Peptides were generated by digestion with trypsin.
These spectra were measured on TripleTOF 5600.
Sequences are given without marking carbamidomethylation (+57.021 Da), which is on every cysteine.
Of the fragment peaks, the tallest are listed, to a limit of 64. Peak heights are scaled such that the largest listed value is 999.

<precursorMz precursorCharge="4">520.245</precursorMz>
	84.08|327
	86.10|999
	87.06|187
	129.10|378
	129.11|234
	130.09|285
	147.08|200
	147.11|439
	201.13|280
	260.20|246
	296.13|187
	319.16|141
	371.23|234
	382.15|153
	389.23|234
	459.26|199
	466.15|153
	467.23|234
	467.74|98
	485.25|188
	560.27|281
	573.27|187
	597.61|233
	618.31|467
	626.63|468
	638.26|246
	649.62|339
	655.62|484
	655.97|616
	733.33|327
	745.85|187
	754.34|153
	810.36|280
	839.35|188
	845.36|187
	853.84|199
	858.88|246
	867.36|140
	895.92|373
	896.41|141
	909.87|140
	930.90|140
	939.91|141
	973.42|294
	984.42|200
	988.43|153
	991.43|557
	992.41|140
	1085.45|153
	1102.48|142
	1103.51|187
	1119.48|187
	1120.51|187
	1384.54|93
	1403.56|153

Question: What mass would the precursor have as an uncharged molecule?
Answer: Evaluating 4 × (m/z − 1.00728) gives 2076.951 Da.

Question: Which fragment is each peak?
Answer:
86.10  imm. L/I
87.06  imm. N
130.09  y1-NH3
147.11  y1
260.20  y2
371.23  y3-H2O
389.23  y3
560.27  y9²⁺
597.61  y15³⁺
618.31  y5
626.63  y16³⁺
655.62  y17³⁺
733.33  y6
745.85  y12²⁺
810.36  y13²⁺
845.36  b15²⁺
858.88  y14-NH3²⁺
895.92  y15²⁺
909.87  b16²⁺
930.90  y16-NH3²⁺
973.42  y8-H2O
991.43  y8
1102.48  y9-NH3

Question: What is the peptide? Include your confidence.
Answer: LSSGNEENKKEEDNDEIK
Confidence: 0.99
Other possibilities: nothing close

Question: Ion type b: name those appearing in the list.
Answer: b15 and b16.

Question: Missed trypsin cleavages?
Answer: 2 (after K9 and K10).